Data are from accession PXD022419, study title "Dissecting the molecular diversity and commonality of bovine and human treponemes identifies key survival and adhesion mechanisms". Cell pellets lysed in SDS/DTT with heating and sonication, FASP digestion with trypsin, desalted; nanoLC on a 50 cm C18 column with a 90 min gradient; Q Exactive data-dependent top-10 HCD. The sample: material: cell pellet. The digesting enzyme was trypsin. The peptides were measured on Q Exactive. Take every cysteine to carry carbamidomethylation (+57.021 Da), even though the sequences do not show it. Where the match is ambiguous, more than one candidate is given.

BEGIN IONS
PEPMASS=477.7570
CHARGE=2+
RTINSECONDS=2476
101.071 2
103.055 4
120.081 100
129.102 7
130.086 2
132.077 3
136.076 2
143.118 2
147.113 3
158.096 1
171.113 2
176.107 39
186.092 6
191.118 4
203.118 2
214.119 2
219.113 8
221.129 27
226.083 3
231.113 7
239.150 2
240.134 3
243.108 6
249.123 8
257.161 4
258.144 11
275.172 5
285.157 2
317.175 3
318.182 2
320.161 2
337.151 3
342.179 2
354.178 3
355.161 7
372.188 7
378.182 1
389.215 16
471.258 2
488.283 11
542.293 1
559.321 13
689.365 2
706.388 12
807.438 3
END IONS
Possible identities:
#1 FTFAVNQK 99%
Chemical formula: C45H67N11O12
Intensity explained: 78%
Bonds covered: 7 of 7
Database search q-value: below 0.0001
Protein match: CarD family transcriptional regulator (FUT82_12310, A0A0B7GUN2)
Measured neutral mass: 953.499 Da
Marked peaks: 101.071 (imm Q), 120.081 (imm F), 129.102 (y1-H2O), 130.086 (y1-NH3), 143.118 (int AV-CO), 147.113 (y1), 171.113 (int AV), 191.118 (int FA-CO), 214.119 (int VN), 219.113 (int FA), 221.129 (a2), 231.113 (b2-H2O), 243.108 (int NQ), 249.123 (b2), 257.161 (y2-H2O), 258.144 (y2-NH3), 275.172 (y2), 285.157 (int AVN), 318.182 (int FAV), 320.161 (int TFA), 342.179 (int VNQ), 372.188 (y3-NH3), 378.182 (b3-H2O), 389.215 (y3), 471.258 (y4-NH3), 488.283 (y4), 542.293 (y5-NH3), 559.321 (y5), 689.365 (y6-NH3), 706.388 (y6), 807.438 (y7)